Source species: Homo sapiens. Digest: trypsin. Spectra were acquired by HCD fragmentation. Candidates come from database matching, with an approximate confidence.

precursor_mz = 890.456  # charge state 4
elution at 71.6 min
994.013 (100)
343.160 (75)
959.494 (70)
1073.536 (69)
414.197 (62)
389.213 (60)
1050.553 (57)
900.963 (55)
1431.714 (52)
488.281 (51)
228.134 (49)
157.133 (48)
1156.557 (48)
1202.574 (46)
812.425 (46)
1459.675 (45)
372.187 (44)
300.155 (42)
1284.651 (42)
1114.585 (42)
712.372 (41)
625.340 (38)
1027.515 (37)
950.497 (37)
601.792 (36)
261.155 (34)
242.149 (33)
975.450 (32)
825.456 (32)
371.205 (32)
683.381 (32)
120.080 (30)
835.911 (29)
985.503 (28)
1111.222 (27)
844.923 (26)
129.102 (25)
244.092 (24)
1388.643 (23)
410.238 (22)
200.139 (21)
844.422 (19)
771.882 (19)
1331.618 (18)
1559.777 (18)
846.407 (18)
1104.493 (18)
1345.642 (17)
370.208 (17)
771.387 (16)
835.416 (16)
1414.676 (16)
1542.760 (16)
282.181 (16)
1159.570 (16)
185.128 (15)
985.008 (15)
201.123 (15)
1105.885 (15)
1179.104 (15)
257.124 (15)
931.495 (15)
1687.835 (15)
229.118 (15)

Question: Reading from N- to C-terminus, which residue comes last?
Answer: K, lysine.

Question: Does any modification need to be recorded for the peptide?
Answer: Yes, the peptide has carbamylation on the N-terminus.

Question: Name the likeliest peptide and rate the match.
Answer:
* [+43.0058]-AIDALREFNEEGALSVLQQFKESDLSHVQNK [near certain, 99%]

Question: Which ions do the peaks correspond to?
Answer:
994.013  y17++
343.160  b3
959.494  b8
1073.536  b9
414.197  b4
389.213  y3
1050.553  y18++
900.963  y15++
1431.714  y12
488.281  y4
228.134  b2
157.133  int AL-CO
1156.557  y10
1202.574  b10
812.425  b7
1459.675  b13
372.187  y3-NH3
300.155  int IDA
1284.651  y11
1114.585  y20++
712.372  y6
625.340  y5
1027.515  y9
950.497  y16++
601.792  b10++
261.155  y2
242.149  int LQ
825.456  y7
371.205  y3-H2O
683.381  b6
120.080  imm F
835.911  y14-NH3++
985.503  y17-NH3++
1111.222  y29+++
844.923  y14++ isotope
129.102  y1-H2O
244.092  int NE
1388.643  b12
200.139  a2
844.422  y14++
771.882  y13-NH3++
1331.618  b11
1559.777  y13
370.208  int LQQ
771.387  y13-H2O++
835.416  y14-H2O++
1542.760  y13-NH3
185.128  int AL
985.008  y17-H2O++
201.123  int LS
1179.104  y21++
257.124  int QQ
931.495  a8
1687.835  y14
229.118  int ID

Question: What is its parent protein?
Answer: Heterogeneous nuclear ribonucleoprotein R (HNRNPR, O43390), residues 64 to 94.

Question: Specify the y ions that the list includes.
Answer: y2, y3, y4, y5, y6, y7, y9, y10, y11, y12, y13, y14, y15, y16, y17, y18, y20, y21 and y29.

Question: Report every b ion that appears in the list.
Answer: b2, b3, b4, b6, b7, b8, b9, b10, b11, b12 and b13.

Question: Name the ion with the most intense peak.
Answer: The peak at m/z 994.013 belongs to y17++, i.e. the last 17 residues (SVLQQFKESDLSHVQNK), charge 2+.